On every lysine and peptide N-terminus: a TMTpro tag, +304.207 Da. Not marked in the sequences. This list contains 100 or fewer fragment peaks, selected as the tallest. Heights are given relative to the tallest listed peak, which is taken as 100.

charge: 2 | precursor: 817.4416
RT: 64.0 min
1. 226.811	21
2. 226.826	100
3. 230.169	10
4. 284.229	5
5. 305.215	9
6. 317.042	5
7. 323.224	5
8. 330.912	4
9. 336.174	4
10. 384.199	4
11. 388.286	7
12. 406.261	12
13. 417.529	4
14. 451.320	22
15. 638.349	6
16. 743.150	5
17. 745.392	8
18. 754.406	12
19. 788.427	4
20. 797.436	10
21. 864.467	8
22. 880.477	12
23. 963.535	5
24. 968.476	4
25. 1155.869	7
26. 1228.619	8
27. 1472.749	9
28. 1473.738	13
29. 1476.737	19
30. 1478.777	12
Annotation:
mz,ion
451.32,y1
754.41,y4
1228.62,y8
406.26,b1
638.35,b3
880.48,b5
305.22,cleaved tag
Sequence: TMTLEGMDK, probability 98%
Elemental formula: C57[13C]14H122N12[15N]4O22S2 | Explained intensity: 23% | Bond coverage: 4 of 8 | Organism: Bdellovibrio bacteriovorus | Neutral mass: 1632.869 Da

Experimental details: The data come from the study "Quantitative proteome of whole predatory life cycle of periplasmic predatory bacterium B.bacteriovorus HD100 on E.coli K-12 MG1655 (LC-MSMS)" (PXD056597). The origin of the sample is Bdellovibrio bacteriovorus HD100. The sample: strain: HD100 and K-12 MG1655; material: cell pellet; genotype: wild type; medium: Ca/HEPES buffer. The digesting enzyme was trypsin. Note that the instrument was Orbitrap Fusion Lumos.